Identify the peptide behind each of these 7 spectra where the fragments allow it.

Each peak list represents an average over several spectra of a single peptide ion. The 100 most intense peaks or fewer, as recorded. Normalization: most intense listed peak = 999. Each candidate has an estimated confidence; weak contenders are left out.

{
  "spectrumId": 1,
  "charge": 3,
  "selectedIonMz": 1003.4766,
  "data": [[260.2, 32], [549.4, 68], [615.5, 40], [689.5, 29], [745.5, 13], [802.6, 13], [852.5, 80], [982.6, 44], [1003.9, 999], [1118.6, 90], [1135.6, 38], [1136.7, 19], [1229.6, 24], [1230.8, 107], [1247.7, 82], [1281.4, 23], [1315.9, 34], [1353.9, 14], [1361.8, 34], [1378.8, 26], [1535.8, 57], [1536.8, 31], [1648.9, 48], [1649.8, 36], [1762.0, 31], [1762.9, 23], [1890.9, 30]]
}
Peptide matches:
#1 DNSGFITRDELESALIEHEMGDTSTIK (prob. 90%)
Calculated monoisotopic mass: 3007.4081 Da
Annotation: y(2) (260.2), y(5) (549.4), b(12)++ (689.5), y(8) (852.5), y(10) (1118.6), b(10) (1135.6), b(10) isotope (1136.7), y(11)-H2O (1229.6), b(22)++ (1230.8), y(11) (1247.7), b(23)++ (1281.4), b(24)-H2O++ (1315.9), b(14) (1535.8), b(14) isotope (1536.8), b(15) (1648.9), b(15) isotope (1649.8), b(16) (1762.0), b(16) isotope (1762.9), b(17) (1890.9)

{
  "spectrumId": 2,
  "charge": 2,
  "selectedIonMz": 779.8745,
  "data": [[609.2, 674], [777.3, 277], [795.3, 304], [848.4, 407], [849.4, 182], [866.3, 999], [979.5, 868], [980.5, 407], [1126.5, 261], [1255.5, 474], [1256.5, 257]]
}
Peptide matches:
#1 AHDGDIVSAIM[+15.9949]ELTA (prob. 90%)
Calculated monoisotopic mass: 1557.7345 Da
Annotation: b(6) (609.2), b(8)-H2O (777.3), b(8) (795.3), b(9)-H2O (848.4), b(9)-H2O isotope (849.4), b(9) (866.3), b(10) (979.5), b(10) isotope (980.5), b(11) (1126.5), b(12) (1255.5), b(12) isotope (1256.5)

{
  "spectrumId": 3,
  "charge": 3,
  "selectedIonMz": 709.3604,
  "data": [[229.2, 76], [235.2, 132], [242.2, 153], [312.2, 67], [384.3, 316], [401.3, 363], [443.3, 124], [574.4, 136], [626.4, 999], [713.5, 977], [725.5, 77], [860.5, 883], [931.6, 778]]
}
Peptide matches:
#1 AAAAASPGLWDALAFSGPAPER (prob. 90%)
Calculated monoisotopic mass: 2125.0593 Da
Annotation: y(3)-NH3 (384.3), y(3) (401.3), b(6) (443.3), y(6) (626.4), y(7) (713.5), y(8) (860.5), y(9) (931.6)

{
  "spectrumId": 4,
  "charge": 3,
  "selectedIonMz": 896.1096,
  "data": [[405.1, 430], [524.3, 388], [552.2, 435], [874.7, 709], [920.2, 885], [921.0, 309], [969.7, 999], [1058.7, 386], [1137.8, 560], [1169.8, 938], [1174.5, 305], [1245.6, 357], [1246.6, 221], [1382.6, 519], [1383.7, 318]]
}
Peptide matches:
#1 AYIGM[+15.9949]PVVTN[+0.9840]AAVHAVVEEQGRDDK (prob. 60%)
#2 AYIGM[+15.9949]PVVTNAAVHAVVEEQ[+0.9840]GRDDK (prob. 25%)
Annotation (best match): b(4) (405.1), a(5) (524.3), b(5) (552.2), y(17)++ or b(18)++ (920.2), y(18)++ (969.7), y(22)++ (1169.8), y(10) (1174.5), y(11) (1245.6), y(11) isotope (1246.6), y(12) (1382.6), y(12) isotope (1383.7)

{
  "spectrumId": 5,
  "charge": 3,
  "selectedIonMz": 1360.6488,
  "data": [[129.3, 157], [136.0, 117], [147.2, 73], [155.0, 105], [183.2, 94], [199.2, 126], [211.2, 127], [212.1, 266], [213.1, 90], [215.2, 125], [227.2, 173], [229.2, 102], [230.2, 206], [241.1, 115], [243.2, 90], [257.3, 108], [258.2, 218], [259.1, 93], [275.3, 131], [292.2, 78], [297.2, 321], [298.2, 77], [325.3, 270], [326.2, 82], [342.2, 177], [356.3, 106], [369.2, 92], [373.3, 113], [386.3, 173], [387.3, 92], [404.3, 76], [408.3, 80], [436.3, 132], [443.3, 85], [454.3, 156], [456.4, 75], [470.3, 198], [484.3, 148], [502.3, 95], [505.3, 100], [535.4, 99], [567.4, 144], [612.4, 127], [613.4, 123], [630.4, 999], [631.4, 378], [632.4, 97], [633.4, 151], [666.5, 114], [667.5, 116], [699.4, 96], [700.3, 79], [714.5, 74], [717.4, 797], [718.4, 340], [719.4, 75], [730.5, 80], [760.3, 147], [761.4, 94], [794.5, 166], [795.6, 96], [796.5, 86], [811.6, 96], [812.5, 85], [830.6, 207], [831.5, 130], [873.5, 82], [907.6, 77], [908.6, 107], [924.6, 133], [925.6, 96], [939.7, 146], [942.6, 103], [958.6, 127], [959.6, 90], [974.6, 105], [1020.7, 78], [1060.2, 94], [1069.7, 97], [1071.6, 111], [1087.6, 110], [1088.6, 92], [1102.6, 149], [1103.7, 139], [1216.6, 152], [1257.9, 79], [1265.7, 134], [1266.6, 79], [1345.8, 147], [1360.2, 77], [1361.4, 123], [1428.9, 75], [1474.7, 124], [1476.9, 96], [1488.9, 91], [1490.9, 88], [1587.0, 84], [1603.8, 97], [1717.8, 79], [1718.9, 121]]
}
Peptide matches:
#1 ELPGGLPLMKPEDYQYFGTLLNEEEEEQLSPEEQK (prob. 99%)
Calculated monoisotopic mass: 4078.9245 Da
Annotation: y(1) (147.2), a(2) (215.2), b(2) (243.2), y(2)-H2O (257.3), y(2) (275.3), y(3)-H2O (386.3), y(3) (404.3), b(5)-H2O (436.3), b(5) (454.3), b(6) (567.4), y(5)-H2O (612.4), y(5) (630.4), y(5) isotope (631.4), y(6) (717.4), y(6) isotope (718.4), y(7) (830.6), y(7) isotope (831.5), b(9) (908.6), y(8) (958.6), y(8) isotope (959.6), b(19)-H2O++ (1060.2), y(9) (1087.6), y(9) isotope (1088.6), y(10) (1216.6), y(11) (1345.8), y(12) (1474.7), y(26)++ (1587.0), y(13) (1603.8), y(14) (1717.8)

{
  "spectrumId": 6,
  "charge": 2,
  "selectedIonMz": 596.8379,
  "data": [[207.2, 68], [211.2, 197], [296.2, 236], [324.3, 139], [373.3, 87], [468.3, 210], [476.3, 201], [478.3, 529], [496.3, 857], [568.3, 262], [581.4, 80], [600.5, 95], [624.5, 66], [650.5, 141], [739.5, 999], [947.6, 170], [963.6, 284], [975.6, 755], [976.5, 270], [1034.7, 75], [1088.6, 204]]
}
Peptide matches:
#1 ASASHAPTPLLK (prob. 90%)
Calculated monoisotopic mass: 1191.6612 Da
Annotation: y(3) (373.3), y(6)-H2O (650.5), y(7) (739.5), y(9) (963.6), y(10) (1034.7)

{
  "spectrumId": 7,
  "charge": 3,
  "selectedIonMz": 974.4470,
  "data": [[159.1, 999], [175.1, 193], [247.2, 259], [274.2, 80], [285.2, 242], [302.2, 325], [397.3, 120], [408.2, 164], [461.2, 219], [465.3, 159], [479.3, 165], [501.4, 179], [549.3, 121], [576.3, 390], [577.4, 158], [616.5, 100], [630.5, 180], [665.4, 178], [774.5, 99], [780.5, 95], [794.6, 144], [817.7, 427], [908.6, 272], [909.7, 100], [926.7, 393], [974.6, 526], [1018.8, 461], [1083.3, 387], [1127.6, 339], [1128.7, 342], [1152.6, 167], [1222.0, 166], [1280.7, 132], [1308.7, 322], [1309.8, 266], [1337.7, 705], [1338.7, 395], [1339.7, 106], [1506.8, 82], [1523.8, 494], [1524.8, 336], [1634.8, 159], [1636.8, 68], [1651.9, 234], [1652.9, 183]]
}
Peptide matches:
#1 EYWDYEALTVQWGEQDDYEVVRK (prob. 99%)
Calculated monoisotopic mass: 2920.3192 Da | Protein: Casein kinase II subunit alpha (ACK2, P28523) | Organism: Zea mays
Annotation: imm(W) (159.1), y(6)++ (397.3), b(3)-H2O (461.2), b(3) (479.3), y(4) (501.4), b(4)-H2O or y(9)++ (576.3), y(5) (630.5), y(7) (908.6), y(7) isotope (909.7), y(15)++ (926.7), y(17)++ (1018.8), y(18)++ (1083.3), y(20)++ (1222.0), y(10) (1280.7), y(11) (1337.7), y(11) isotope (1338.7), y(12)-NH3 (1506.8), y(12) (1523.8), y(12) isotope (1524.8), y(13)-NH3 (1634.8), y(13) (1651.9), y(13) isotope (1652.9)

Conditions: Organism(s): Zea mays. For these spectra the fragmentation method was HCD. Fragment masses are of low resolution, good to about 0.5 m/z.